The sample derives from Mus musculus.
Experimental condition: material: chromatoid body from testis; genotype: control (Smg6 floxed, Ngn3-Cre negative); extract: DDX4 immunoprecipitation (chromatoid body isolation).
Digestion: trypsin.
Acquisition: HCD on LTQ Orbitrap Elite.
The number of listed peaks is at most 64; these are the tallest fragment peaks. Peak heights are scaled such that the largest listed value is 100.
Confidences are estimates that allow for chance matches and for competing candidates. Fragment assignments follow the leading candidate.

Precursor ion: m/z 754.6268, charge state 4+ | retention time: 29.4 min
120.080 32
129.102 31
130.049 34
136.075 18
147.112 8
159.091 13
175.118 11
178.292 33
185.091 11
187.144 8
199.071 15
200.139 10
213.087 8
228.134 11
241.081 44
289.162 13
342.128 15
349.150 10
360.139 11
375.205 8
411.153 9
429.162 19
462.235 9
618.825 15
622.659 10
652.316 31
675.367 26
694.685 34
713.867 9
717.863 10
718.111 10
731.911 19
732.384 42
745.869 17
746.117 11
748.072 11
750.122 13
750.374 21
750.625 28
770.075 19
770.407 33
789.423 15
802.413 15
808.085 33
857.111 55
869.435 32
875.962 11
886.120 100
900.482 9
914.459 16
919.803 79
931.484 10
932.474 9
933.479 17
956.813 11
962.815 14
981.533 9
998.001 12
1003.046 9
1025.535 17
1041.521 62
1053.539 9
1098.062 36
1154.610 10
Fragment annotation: 175.118 = y1 +R, 289.162 = y2 +N, 652.316 = y5 +HPE, 618.825 = y10++, 675.367 = y11++ +L, 731.911 = y12++ +I, 789.423 = y13++ +D, 869.435 = y14++ +C[Carbamidomethyl], 933.479 = y15++ +K, 622.659 = y15+++, 998.001 = y16++ +E, 1041.521 = y17++ +S, 694.685 = y17+++, 1098.062 = y18++ +I, 732.384 = y18+++, 1154.610 = y19++ +L, 770.075 = y19+++, 808.085 = y20+++ +N, 857.111 = y21+++ +F, 886.120 = y22+++ +S, 919.803 = y23+++ +T, 962.815 = y24+++ +E, 130.049 = b1 +[Acetyl]-S, 360.139 = b3 +ET, 241.081 = b2-H2O, 342.128 = b3-H2O, 429.162 = b4-H2O, 750.122 = parent-H2O++++, 200.139 = int NL-CO, 228.134 = int NL, 349.150 = int SFN, 375.205 = int FNL, 462.235 = int SFNL, 120.080 = immonium F, 750.374 = parent-H2O++++ isotope, 750.625 = parent-H2O++++ 2nd isotope, 770.407 = y19+++ isotope
Possible sequences:
  [Acetyl]-SETSFNLISEKC[Carbamidomethyl]DILSILRDHPENR (firm, 99%)
Modified residues: acetylation on the N-terminus and carbamidomethylation on C12 | Theoretical neutral mass: 3014.4767 Da | Precursor mass error: +0.4 ppm | Backbone bonds with an ion: 18 of 24 | Protein: Ubiquitin thioesterase OTUB2 (Otub2, Q9CQX0) | Residues: 2-26 | Protein's organism: Mus musculus | Residues whose order the peaks leave open: S16-D20, H21-E23